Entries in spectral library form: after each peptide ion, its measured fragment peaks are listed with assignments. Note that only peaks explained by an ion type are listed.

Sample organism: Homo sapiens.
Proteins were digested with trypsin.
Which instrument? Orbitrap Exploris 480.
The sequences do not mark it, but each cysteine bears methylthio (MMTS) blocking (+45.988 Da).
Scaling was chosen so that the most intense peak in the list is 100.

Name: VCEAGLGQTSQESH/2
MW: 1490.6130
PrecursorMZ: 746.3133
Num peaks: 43
102.055 4 imm E
110.071 5 imm H
143.117 3 internal GL-28
156.076 18 y1
171.112 2 internal GL
183.076 2 internal EA-18
201.087 3 internal EA
221.077 38 a2
225.099 4 y2-18
228.136 2 internal GLG
240.099 2 internal QE-18
243.110 17 y2
249.071 31 b2
258.108 5 internal QE
279.047 16 internal CE
287.135 2 internal GQT
345.138 3 internal SQE
350.081 14 internal CEA
354.141 6 y3-18
372.151 10 y3
378.115 24 b3
407.106 13 internal CEAG
449.155 5 b4
478.176 5 a5
483.184 6 y4-17
500.210 7 y4
506.172 6 b5
569.229 3 y5-18
587.242 22 y5
670.277 4 y6-18
688.289 34 y6
799.326 13 y7-17
816.347 10 y7
855.351 18 y8-18
873.370 100 y8
968.441 3 y9-18
986.454 23 y9
1025.467 9 y10-18
1043.475 56 y10
1096.499 5 y11-18
1114.512 28 y11
1225.550 7 y12-18
1243.556 11 y12
Match confidence: almost certain

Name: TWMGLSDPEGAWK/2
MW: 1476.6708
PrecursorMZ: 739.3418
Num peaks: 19
102.055 4 imm E
104.053 4 imm M
147.112 6 y1
159.091 10 imm W
227.104 3 internal PE
260.140 71 a2
270.122 4 b2-18
288.134 95 b2
333.192 8 y2
355.160 5 internal PEGA
404.231 5 y3
461.251 11 y4
476.197 7 b4
687.346 87 y6
802.375 16 y7
889.406 46 y8
1002.490 11 y9
1059.510 89 y10
1190.551 100 y11
Match confidence: almost certain